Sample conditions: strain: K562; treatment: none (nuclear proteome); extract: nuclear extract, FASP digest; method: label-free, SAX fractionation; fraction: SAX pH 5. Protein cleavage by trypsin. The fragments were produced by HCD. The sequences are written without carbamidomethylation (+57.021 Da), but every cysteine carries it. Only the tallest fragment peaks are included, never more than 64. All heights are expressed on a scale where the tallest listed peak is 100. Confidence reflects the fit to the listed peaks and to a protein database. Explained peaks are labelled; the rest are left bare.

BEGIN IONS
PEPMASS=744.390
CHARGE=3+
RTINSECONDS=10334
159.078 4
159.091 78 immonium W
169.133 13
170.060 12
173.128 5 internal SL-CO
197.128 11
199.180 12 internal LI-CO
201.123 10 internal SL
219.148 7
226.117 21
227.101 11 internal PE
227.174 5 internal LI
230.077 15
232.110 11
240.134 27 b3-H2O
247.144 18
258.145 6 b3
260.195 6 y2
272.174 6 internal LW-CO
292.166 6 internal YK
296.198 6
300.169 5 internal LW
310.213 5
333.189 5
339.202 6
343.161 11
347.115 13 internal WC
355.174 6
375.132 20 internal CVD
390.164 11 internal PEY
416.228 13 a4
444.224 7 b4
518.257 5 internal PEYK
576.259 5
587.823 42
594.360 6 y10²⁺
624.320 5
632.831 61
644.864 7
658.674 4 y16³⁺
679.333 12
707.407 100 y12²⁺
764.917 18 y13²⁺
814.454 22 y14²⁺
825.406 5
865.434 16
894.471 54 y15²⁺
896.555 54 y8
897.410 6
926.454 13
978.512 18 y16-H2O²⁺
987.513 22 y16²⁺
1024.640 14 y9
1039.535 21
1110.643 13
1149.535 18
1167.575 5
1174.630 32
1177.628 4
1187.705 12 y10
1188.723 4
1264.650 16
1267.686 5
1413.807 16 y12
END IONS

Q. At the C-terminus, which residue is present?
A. K, lysine.

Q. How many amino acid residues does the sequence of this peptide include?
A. 19 amino acid residues.

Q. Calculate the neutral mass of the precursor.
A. The value is 2230.148 Da, the product of (m/z − 1.00728) and 3.

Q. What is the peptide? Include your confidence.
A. GSLWCVDPEYKPNLIQALK [secure, 99%]